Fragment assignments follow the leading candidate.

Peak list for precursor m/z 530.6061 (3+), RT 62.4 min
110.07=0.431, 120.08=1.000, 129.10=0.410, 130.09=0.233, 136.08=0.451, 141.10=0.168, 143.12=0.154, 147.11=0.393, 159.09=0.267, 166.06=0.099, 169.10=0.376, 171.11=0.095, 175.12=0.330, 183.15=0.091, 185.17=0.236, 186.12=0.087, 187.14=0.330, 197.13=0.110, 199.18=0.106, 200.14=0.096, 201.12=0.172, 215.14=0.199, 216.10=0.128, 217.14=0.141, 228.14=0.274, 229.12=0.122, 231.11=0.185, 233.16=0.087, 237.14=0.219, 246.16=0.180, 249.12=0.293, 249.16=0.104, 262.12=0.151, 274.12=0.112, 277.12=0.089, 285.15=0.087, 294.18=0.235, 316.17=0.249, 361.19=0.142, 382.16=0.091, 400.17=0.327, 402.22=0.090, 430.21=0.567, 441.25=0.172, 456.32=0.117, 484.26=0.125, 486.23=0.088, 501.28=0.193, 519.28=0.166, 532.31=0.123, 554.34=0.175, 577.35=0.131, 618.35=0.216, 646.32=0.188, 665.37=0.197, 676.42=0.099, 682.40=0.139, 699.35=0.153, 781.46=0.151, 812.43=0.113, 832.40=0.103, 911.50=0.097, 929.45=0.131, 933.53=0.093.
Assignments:
* 147.11 = y1 +K
* 519.28 = y5
* 618.35 = y6 +V
* 129.10 = y1-H2O
* 130.09 = y1-NH3
* 217.14 = a2
First choice: MLGEDVDLVVGDVTK [toss-up, 60%]

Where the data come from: Protein digestion was performed with trypsin. The method of fragmentation was HCD.